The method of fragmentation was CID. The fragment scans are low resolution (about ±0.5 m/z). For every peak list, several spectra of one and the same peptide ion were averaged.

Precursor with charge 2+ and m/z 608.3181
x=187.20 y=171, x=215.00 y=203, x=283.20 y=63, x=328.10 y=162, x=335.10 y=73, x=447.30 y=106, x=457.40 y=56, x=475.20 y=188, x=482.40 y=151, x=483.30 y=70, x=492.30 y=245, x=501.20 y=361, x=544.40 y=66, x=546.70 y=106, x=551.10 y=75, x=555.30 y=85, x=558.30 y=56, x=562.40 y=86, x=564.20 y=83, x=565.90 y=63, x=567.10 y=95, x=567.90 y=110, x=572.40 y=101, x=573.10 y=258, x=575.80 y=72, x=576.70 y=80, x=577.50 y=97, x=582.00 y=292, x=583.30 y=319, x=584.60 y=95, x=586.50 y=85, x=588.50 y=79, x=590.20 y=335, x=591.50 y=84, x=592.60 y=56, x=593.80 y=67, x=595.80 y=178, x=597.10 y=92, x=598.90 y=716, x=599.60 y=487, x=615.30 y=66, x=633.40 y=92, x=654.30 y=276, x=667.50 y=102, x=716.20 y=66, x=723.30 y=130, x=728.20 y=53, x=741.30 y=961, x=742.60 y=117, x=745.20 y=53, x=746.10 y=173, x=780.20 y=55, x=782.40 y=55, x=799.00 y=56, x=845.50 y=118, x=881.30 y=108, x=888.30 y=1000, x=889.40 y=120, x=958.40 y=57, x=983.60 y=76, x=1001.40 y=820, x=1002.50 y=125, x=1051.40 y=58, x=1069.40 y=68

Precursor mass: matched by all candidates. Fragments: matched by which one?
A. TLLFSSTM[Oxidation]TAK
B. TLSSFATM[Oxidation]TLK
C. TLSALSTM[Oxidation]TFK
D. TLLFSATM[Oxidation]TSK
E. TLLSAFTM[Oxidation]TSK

Which one? D, TLLFSATM[Oxidation]TSK.

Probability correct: 99%
Labelled peaks: [(187.20, "a2"), (215.00, "b2"), (283.20, "y5-H2O++"), (328.10, "b3"), (335.10, "y3"), (447.30, "a4"), (475.20, "b4"), (492.30, "y9-H2O++"), (501.20, "y9++"), (583.30, "y5"), (598.90, "precursor-H2O++"), (615.30, "b6-H2O"), (633.40, "b6"), (654.30, "y6"), (723.30, "y7-H2O"), (741.30, "y7"), (881.30, "b8"), (888.30, "y8"), (889.40, "y8 13C"), (1001.40, "y9"), (1002.50, "y9 13C"), (1051.40, "b10-H2O"), (1069.40, "b10")]